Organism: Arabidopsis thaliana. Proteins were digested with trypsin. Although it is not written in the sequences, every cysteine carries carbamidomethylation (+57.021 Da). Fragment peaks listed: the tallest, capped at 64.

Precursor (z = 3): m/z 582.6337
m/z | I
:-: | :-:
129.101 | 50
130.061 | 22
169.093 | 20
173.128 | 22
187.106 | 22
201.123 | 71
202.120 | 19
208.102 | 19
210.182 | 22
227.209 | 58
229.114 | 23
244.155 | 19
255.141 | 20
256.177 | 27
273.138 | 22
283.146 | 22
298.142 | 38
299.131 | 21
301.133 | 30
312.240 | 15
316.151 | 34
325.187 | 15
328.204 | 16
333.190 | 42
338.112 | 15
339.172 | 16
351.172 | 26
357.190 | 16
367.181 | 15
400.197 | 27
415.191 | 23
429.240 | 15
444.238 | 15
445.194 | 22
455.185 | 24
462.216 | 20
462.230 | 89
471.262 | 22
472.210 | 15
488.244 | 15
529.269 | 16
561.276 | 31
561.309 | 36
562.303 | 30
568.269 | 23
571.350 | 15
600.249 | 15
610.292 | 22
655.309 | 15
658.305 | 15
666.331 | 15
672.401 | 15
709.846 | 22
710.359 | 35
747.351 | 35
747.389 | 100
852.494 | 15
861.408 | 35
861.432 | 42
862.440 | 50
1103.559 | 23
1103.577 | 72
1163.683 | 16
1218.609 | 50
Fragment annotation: y3 at 333.190, y4 at 462.230, y5 at 561.309, y6 at 747.389, y7 at 861.432, y10 at 1103.559, y11 at 1218.609, y12²⁺ at 666.331, y13²⁺ at 709.846, a2 at 187.106, int(DIS-H2O) at 298.142, int(DIS) at 316.151, int(GGKN) at 357.190, int(DISL) at 429.240
Top hit: VDISLDGGKNWVEASR
P(correct): 99%
Modified residues: none; Elemental formula: C75H120N22O26; Error: +2.8 ppm; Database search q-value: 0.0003; Stretches of unproven order: V1-I3, G7-K9, A14-R16